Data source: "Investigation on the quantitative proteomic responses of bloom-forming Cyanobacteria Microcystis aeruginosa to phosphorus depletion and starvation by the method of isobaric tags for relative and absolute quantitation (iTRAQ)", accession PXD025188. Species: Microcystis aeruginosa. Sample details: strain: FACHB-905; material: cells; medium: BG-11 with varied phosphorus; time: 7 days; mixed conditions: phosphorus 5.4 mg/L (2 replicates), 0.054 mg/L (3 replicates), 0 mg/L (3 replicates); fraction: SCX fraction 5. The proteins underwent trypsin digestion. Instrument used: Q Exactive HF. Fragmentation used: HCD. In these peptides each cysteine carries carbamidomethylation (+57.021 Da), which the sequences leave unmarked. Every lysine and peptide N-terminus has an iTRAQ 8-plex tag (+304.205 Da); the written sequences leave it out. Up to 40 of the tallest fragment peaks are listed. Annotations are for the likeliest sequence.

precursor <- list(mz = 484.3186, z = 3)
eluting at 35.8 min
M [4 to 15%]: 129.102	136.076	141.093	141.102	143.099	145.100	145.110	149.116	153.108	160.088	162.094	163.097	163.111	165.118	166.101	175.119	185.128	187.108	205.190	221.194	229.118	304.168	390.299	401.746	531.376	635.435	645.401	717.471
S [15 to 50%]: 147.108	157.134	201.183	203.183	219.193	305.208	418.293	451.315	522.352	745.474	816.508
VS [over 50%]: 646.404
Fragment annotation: 451.315 [y1 +K], 522.352 [y2 +A], 635.435 [y3 +L], 418.293 [b1 +I], 531.376 [b2 +L], 646.404 [b3 +D], 745.474 [b4 +V], 816.508 [b5 +A], 390.299 [a1], 157.134 [int AL-CO], 185.128 [int AL], 229.118 [int LD], 305.208 [intact tag]
Proposed peptides:
* ILDVALAK [99%]
Precursor mass error: -2.8 ppm
Intensity explained: 56%
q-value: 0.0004
Protein match: Porphobilinogen deaminase (hemC, B0JSD2)
Position in protein: 52-59
Precursor neutral mass: 1449.934 Da
Residues whose order the peaks leave open: none